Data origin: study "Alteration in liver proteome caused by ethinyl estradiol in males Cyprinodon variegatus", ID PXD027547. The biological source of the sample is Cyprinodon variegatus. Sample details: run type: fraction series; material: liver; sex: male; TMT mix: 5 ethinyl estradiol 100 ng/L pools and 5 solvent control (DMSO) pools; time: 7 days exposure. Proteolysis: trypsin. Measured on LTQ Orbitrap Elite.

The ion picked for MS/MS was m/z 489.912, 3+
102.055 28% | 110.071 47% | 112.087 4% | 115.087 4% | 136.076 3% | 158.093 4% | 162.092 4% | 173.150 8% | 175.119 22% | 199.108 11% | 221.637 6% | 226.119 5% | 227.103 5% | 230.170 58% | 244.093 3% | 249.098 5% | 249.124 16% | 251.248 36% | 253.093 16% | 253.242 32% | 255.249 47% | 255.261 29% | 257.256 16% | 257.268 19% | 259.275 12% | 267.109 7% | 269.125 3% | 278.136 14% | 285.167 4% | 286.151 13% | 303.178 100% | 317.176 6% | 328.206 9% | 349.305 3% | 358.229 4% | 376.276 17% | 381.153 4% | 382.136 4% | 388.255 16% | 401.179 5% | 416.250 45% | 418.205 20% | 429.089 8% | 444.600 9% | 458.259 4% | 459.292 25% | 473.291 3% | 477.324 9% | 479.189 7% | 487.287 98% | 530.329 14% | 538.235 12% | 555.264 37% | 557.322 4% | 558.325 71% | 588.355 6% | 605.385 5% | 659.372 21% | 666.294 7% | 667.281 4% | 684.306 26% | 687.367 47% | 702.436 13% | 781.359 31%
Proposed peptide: (+229.16)-WAAEPEHDQR 99%
Calculated monoisotopic mass: 1466.7105 Da; Explained intensity: 71%; Bond coverage: 9 of 9; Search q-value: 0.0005; Source protein: Cytochrome c1, heme protein, mitochondrial (A0A3Q2GAD7); Protein positions: 258-267; Taxon: Cyprinodon variegatus; Neutral mass: 1466.714 Da
Peaks accounted for:
303.178,y2
487.287,b2
558.325,b3
230.170,whole tag
110.071,immonium H
687.367,b4
416.250,b1
555.264,y4
781.359,y6
102.055,immonium E
684.306,y5
459.292,a2
175.119,y1
659.372,a4
418.205,y3
253.093,internal HD
388.255,a1
278.136,y4 2+
530.329,a3
286.151,y2-NH3
538.235,y4-NH3
199.108,internal EP-CO
267.109,internal EH
479.189,internal PEHD
666.294,y5-H2O
249.098,internal EH-H2O
401.179,y3-NH3
227.103,internal EP
158.093,y1-NH3
112.087,immonium R-NH3
381.153,internal HDQ
285.167,y2-H2O
667.281,y5-NH3
382.136,internal EHD
244.093,internal DQ